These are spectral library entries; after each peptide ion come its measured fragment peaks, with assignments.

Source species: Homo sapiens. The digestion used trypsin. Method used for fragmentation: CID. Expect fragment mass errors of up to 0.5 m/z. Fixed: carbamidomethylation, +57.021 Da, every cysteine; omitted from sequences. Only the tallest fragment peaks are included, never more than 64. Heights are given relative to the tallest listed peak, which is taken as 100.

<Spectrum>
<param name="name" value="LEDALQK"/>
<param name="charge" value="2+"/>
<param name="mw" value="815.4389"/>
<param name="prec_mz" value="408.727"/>
<masses>136.12 147.11 175.15 185.13 197.21 200.15 213.23 215.19 216.17 228.15 232.20 243.15 275.24 283.18 284.19 285.37 311.18 312.17 313.19 319.19 323.30 341.20 358.16 359.18 375.43 387.05 388.20 390.33 391.28 394.11 396.88 399.66 400.26 400.95 402.57 403.23 426.15 427.15 429.23 459.33 488.51 497.17 498.33 505.26 506.25 507.24 514.38 541.27 542.32 548.23 557.23 574.35 575.33 588.35 589.42 604.30 605.29 631.32 652.39 653.32 670.37 671.35 703.36 704.36</masses>
<heights>5 2 3 3 3 2 2 29 2 2 2 34 2 32 18 2 32 15 2 6 3 2 4 2 2 2 4 10 7 2 3 26 13 2 4 2 5 4 2 5 2 2 2 73 45 5 2 2 2 2 2 100 20 4 3 4 3 2 5 5 4 2 20 4</heights>
<annotation>"" "y1" "" "" "" "" "" "a2" "" "" "" "b2" "" "" "" "" "" "" "" "" "" "" "b3" "" "" "" "y3" "" "" "" "" "prec-H2O(2+)" "" "" "" "" "" "" "" "y4" "" "" "" "" "" "" "" "" "b5" "" "" "y5" "y5 iso1" "" "" "" "" "" "b6-H2O" "b6-NH3" "b6" "b6 iso1" "y6" "y6 iso1"</annotation>
</Spectrum>
Probability: 99%